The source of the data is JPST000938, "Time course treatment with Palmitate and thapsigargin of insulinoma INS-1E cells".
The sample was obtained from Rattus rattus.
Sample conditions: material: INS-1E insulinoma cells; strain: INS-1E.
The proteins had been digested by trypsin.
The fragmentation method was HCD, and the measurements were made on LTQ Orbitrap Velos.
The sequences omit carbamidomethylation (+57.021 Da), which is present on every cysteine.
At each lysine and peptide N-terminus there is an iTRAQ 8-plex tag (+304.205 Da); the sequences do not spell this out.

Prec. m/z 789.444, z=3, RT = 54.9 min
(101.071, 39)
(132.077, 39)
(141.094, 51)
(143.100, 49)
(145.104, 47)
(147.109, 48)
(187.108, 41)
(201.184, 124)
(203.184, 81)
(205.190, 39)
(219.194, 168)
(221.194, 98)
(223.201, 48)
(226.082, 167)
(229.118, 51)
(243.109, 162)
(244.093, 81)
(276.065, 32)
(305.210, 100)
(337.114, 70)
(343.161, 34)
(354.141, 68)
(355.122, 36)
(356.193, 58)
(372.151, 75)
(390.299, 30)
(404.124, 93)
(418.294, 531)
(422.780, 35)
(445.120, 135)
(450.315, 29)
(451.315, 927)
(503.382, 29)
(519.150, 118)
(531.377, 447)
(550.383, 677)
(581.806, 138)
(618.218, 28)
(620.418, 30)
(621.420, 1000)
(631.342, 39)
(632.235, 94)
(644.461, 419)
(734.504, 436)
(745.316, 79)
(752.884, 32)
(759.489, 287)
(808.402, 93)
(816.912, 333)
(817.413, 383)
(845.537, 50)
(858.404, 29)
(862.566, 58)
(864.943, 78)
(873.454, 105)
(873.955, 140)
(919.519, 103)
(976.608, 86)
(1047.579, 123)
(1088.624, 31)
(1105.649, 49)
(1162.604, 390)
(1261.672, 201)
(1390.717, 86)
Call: LLLDCQDVENQLAVK (prob. 99%)
Elemental formula: C89[13C]14H176N26[15N]2O32S
Intensity explained: 70%
Bonds covered: 14 of 14
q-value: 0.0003
Precursor neutral mass: 2365.310 Da
Order not fixed by the main ion series: none
Fragment assignments: 621.420 is y3; 451.315 is y1; 550.383 is y2; 418.294 is b1; 531.377 is b2; 734.504 is y4; 644.461 is b3; 1162.604 is b7; 759.489 is b4; 1261.672 is b8; 243.109 is internal-NQ; 1047.579 is b6; 519.150 is internal-DCQD; 919.519 is b5; 305.210 is tag ion; 404.124 is internal-DCQ; 976.608 is y6; 1390.717 is b9; 244.093 is internal-QD; 372.151 is internal-ENQ; 354.141 is internal-ENQ-H2O; 862.566 is y5; 356.193 is internal-NQL; 229.118 is internal-LD; 845.537 is y5-NH3; 1105.649 is y7; 101.071 is imm Q; 343.161 is internal-QDV; 276.065 is internal-DC; 1088.624 is y7-NH3; 390.299 is a1; 503.382 is a2